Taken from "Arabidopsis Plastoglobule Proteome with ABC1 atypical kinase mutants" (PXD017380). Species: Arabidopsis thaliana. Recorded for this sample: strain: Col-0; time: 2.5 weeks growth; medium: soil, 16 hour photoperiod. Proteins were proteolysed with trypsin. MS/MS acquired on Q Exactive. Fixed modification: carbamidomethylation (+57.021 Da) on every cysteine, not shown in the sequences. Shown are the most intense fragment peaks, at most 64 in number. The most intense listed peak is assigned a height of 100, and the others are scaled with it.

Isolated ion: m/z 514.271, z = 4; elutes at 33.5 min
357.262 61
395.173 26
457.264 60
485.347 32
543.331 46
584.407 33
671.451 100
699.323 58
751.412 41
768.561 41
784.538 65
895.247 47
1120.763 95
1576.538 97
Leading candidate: NSDDTWSHEVVISVKPLK
Chance of being right: 60%
Could also be: something else, 40%
Precursor neutral mass: 2053.055 Da
Fragment ions:
- y6+, 671.451
- y7+, 784.538
- y5+, 584.407
- y4+, 485.347